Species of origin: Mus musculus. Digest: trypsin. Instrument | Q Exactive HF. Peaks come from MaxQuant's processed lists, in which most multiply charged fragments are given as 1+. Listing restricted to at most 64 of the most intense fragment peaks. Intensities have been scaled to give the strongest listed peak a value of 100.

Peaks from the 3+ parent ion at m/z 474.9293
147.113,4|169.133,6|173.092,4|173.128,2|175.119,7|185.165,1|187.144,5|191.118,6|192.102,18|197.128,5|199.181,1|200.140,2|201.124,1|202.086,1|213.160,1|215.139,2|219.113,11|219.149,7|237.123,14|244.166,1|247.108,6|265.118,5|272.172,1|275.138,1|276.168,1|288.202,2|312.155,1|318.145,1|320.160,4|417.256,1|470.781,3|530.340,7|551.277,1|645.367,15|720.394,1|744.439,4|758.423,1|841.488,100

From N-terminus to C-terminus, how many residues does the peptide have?
The peptide is 12 residues long.

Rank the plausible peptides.
YTAFVPVDINKR
Conf.: secure
Close rivals: none

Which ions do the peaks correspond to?
m/z 169.133: internal-VP-CO
m/z 173.092: internal-TA
m/z 175.119: y1
m/z 191.118: internal-AF-CO
m/z 197.128: internal-VP
m/z 219.113: internal-AF
m/z 237.123: a2
m/z 247.108: b2-H2O
m/z 265.118: b2
m/z 312.155: internal-PVD
m/z 318.145: b3-H2O
m/z 320.160: internal-TAF
m/z 417.256: y3
m/z 470.781: y8++
m/z 530.340: y4
m/z 645.367: y5
m/z 744.439: y6
m/z 841.488: y7

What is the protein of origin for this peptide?
von Willebrand factor A domain-containing protein 5B1 (Vwa5b1, A9Z1V5), residues 896 to 907.